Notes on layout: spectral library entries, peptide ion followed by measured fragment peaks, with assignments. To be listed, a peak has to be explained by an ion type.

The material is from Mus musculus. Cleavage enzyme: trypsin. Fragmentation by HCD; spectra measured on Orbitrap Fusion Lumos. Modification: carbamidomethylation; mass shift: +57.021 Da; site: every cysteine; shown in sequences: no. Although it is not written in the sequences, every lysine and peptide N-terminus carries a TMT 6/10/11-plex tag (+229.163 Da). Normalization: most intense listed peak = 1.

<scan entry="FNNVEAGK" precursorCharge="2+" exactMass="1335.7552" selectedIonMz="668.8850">
<mz>229.093 230.170 328.161 349.244 376.276 377.239 433.297 463.287 491.282 504.334 577.330 605.325 615.366 633.377 659.880 660.372 676.398 704.393 732.445 805.439 816.409 829.463 833.435 846.488 876.477 887.444 904.472 943.503 960.530 961.493</mz>
<ab>0.06 1.00 0.03 0.20 0.14 0.28 0.28 0.08 0.23 0.44 0.20 0.53 0.08 0.41 0.05 0.34 0.28 0.33 0.19 0.10 0.05 0.04 0.54 0.19 0.04 0.03 0.24 0.06 0.32 0.10</ab>
<assignment>"int NN" "intact tag" "int NNV" "a1" "y1" "b1" "y2" "a2" "b2" "y3" "a3" "b3" "y4-H2O" "y4" "precursor-H2O^2+" "precursor-NH3^2+" "a4" "b4" "y5" "a5" "b5-NH3" "y6-NH3" "b5" "y6" "a6" "b6-NH3" "b6" "y7-NH3" "y7" "b7"</assignment>
</scan>
Est. probability: 0.99

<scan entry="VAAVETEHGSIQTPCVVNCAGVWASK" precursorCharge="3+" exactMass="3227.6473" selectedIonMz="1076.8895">
<mz>195.087 230.095 230.170 258.090 301.244 329.238 357.159 376.276 400.276 456.227 463.308 471.313 524.785 533.790 534.345 562.301 570.270 570.381 596.812 605.817 653.354 662.361 699.424 720.424 726.388 767.907 768.408 776.912 777.413 782.461 800.472 819.492 876.514 901.519 911.504 929.514 947.551 1038.579 1066.573 1107.582 1123.595 1192.615 1204.604 1210.627 1221.626 1295.719 1305.698 1320.694 1323.712 1451.769 1534.808 1552.816 1676.846</mz>
<ab>0.08 0.06 0.42 0.22 0.12 0.19 0.26 0.24 0.15 0.13 0.45 0.26 0.07 0.44 0.43 0.52 0.07 0.32 0.54 0.71 0.24 0.17 0.40 0.72 0.33 0.20 0.21 0.08 0.13 0.12 0.35 0.13 0.47 0.14 0.17 1.00 0.28 0.12 0.22 0.27 0.14 0.07 0.07 0.18 0.40 0.08 0.07 0.21 0.09 0.16 0.09 0.06 0.21</ab>
<assignment>"int HG" "int PC-CO" "intact tag" "int PC" "a1" "b1" "int PCV" "y1" "b2" "int PCVV" "y2" "b3" "b8-H2O^2+" "b8^2+" "y3" "b9^2+" "int PCVVN" "b4" "b10-H2O^2+" "b10^2+" "b11-H2O^2+" "b11^2+" "b5" "y4" "b12^2+" "b13-H2O^2+" "b13-H2O^2+ 13C" "b13^2+" "b13^2+ 13C" "b6-H2O" "b6" "y5" "y6" "a7" "b7-H2O" "b7" "y7" "a8" "b8" "y8" "b9" "b10-H2O" "y9-NH3" "b10" "y9" "a11" "b11-H2O" "y10" "b11" "b12" "b13-H2O" "b13" "y13"</assignment>
</scan>
Est. probability: 0.99

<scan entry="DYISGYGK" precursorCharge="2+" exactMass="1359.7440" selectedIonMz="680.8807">
<mz>136.076 230.170 345.197 376.276 433.297 480.266 508.261 593.350 596.361 603.332 621.344 653.382 671.874 690.365 708.377 722.401 740.414 747.389 765.398 853.497 900.466 928.461 985.482 1016.561</mz>
<ab>0.12 0.98 0.80 0.33 0.38 0.38 0.86 0.22 0.20 0.03 0.53 0.42 0.10 0.05 0.25 0.04 1.00 0.06 0.32 0.32 0.24 0.29 0.16 0.48</ab>
<assignment>"imm. Y" "intact tag" "b1" "y1" "y2" "a2" "b2" "a3" "y3" "b3-H2O" "b3" "y4" "precursor-H2O^2+" "b4-H2O" "b4" "y5-H2O" "y5" "b5-H2O" "b5" "y6" "a6" "b6" "b7" "y7"</assignment>
</scan>
Est. probability: 0.99

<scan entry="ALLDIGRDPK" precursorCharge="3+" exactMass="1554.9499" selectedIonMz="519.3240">
<mz>230.170 237.168 273.213 301.207 327.214 376.276 386.296 401.243 414.291 442.241 457.785 473.328 484.808 527.375 542.322 588.355 628.382 642.402 755.486 784.451 812.507 1066.607</mz>
<ab>0.33 0.05 0.06 0.14 0.03 0.26 0.04 0.03 0.19 0.13 0.80 0.78 0.05 0.12 0.20 0.09 0.05 1.00 0.06 0.09 0.04 0.04</ab>
<assignment>"intact tag" "y2^2+" "a1" "b1" "int IGR" "y1" "a2" "y5^2+" "b2" "int DIGR" "y6^2+" "y2" "b7^2+" "b3" "b8^2+" "y3" "y9^2+" "b4" "b5" "y5-NH3" "b6" "b8-NH3"</assignment>
</scan>
Est. probability: 0.99